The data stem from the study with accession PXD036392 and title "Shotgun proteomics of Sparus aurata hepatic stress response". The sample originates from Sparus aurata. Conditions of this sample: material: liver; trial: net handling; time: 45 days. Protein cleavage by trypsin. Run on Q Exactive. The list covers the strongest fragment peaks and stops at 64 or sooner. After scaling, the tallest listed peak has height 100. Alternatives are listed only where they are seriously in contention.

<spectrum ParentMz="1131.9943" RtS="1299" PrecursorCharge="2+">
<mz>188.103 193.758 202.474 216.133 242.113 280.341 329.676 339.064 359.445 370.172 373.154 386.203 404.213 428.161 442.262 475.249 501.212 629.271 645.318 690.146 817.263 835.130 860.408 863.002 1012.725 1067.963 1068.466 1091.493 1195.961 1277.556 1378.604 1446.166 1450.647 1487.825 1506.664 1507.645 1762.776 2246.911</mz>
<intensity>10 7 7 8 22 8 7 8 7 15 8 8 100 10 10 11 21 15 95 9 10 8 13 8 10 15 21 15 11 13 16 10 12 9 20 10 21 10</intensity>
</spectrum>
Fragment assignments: y2-H2O 216.13, b3 242.11, b5 370.17, internal P(+15.99)GAM 373.15, y4-H2O 386.20, y4 404.21, y5 475.25, b6 501.21, b8 629.27, y7 645.32, y10 860.41, y25 2+ 1067.96, y25 2+ iso1 1068.47, y13 1091.49, y15 1277.56, y16 1378.60, y18 1506.66, y21 1762.78
Sequences that fit:
#1 GAP(+15.99)GAMGAQGATGESGSSGAP(+15.99)GAP(+15.99)GSK (confidence 0.75)
Neutral mass: 2261.974 Da